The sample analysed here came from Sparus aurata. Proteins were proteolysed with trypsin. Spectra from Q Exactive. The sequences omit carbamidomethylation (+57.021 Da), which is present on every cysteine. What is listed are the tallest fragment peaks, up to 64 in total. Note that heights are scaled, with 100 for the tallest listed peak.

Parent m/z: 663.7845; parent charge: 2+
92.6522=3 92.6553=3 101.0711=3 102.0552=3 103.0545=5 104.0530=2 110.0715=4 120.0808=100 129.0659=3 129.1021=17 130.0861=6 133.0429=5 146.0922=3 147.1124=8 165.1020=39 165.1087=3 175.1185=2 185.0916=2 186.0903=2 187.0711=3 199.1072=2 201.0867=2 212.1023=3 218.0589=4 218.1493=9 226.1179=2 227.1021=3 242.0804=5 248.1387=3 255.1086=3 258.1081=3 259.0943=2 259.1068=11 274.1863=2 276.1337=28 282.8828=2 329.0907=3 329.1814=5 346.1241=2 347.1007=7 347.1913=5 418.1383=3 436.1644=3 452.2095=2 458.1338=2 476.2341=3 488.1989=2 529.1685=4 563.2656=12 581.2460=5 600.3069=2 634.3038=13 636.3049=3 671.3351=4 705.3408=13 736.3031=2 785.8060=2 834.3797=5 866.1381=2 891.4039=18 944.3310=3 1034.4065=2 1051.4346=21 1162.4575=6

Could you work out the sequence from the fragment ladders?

Given a precursor m/z of 663.7845 and a charge of 2+, the neutral mass equals 1325.554 Da.

From a start of water plus a proton (19.018), the y ions read from the C-terminal end:
y1 147.1124: +128.0946 = K
y2 218.1493: +71.0369 = A
y3 347.1913: +129.0420 = E
y4 476.2341: +129.0428 = E
y5 563.2656: +87.0315 = S
y6 634.3038: +71.0382 = A
y7 705.3408: +71.0370 = A
y8 834.3797: +129.0389 = E
y9 891.4039: +57.0242 = G
y10 1051.4346: +160.0307 = C(+57.02)
How far from the last y ion to MH+? 275.13 = a gap that may be F + Q, or K + M(+15.99) (this step gives no order)

b series read N-terminus first; origin at a proton (1.007):
b2 276.1337: +275.1264 = a gap that may be F + Q, or K + M(+15.99) (this step gives no order)
b3 436.1644: +160.0307 = C(+57.02)

Result: {275.1264}CGEAASEEAK, incomplete where a mass is shown.

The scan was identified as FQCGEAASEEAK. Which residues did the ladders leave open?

FQ accounts for the 275.1264 gap (calc. 275.127).
Its calculated mass is 1325.556 Da, and the precursor gives 1325.554.

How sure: almost certain, 99%
What each peak is: 101.0711 (imm Q), 102.0552 (imm E), 120.0808 (imm F), 129.1021 (y1-H2O), 130.0861 (y1-NH3), 133.0429 (imm C(cam)), 147.1124 (y1), 187.0711 (internal GE), 201.0867 (internal EA), 218.0589 (internal CG), 218.1493 (y2), 248.1387 (a2), 258.1081 (internal GEA), 259.0943 (internal EE), 259.1068 (b2-NH3), 276.1337 (b2), 329.0907 (internal CGE-H2O), 329.1814 (y3-H2O), 346.1241 (internal SEE), 347.1007 (internal CGE), 347.1913 (y3), 418.1383 (internal CGEA), 436.1644 (b3), 476.2341 (y4), 563.2656 (y5), 581.2460 (y11-H2O²⁺), 634.3038 (y6), 705.3408 (y7), 834.3797 (y8), 891.4039 (y9), 1034.4065 (y10-NH3), 1051.4346 (y10)